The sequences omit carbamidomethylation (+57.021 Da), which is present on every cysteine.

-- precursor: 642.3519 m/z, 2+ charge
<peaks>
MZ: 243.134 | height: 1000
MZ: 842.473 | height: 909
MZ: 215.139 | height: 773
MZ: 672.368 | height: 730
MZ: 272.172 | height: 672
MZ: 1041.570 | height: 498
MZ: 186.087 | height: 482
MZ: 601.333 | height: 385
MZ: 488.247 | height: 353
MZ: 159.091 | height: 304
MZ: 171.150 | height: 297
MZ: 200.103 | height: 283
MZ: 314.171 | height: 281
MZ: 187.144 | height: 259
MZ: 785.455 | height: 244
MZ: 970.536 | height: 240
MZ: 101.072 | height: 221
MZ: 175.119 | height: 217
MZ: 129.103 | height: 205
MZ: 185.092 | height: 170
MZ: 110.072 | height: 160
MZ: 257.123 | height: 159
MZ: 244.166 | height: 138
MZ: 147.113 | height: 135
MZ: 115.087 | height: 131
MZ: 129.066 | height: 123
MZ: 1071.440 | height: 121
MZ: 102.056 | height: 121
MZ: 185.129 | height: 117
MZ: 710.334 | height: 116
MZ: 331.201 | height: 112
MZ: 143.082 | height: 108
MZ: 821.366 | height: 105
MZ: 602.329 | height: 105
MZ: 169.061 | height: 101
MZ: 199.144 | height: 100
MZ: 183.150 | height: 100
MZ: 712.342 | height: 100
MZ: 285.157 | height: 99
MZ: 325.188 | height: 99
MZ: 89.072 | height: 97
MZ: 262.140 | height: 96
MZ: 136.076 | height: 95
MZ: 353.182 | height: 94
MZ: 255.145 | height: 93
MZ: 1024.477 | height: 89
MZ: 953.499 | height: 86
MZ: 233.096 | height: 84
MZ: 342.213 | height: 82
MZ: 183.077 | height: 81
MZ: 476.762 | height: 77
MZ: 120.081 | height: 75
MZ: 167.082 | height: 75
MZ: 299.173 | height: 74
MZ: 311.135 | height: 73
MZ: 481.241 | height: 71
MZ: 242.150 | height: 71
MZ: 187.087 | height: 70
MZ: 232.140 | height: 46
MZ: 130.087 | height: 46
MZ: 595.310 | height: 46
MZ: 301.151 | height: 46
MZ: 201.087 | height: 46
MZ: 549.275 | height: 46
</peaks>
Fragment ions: 175.119 = y(1); 272.172 = y(2); 488.247 = y(4); 601.333 = y(5); 672.368 = y(6); 785.455 = y(7); 842.473 = y(8); 970.536 = y(9); 1041.570 = y(10); 243.134 = b(2); 314.171 = b(3); 255.145 = y(2)-NH3; 953.499 = y(9)-NH3; 476.762 = y(9)-H2O^2; 481.241 = b(5)-H2O; 595.310 = b(6)-NH3; 215.139 = a(2); 183.077 = internal EA-H2O; 185.129 = internal LA; 186.087 = internal QG; 200.103 = internal AQ; 201.087 = internal EA; 242.150 = internal GLA; 257.123 = internal AQG; 299.173 = internal QGL; 101.072 = Q immonium; 102.056 = E immonium
Proposed peptide: LEAQGLAISEPR
Conf.: almost certain
Mods: none; Precursor mass error: +0.9 ppm; Matched intensity: 66%; Cleavages seen: 9 of 11; Protein match: Transcriptional regulator, GntR family (Pden_2922, A1B662); Location: 55-66; Organism: Paracoccus denitrificans; Precursor neutral mass: 1282.689 Da

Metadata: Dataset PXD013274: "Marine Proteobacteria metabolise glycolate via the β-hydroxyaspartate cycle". Organism: Paracoccus denitrificans PD1222. Sample details: strain: PD1222; material: cells; time: mid-exponential phase; extract: SDS lysate, tryptic peptides (SP3). The protein sample was treated with trypsin for digestion. Spectra were acquired on Q Exactive.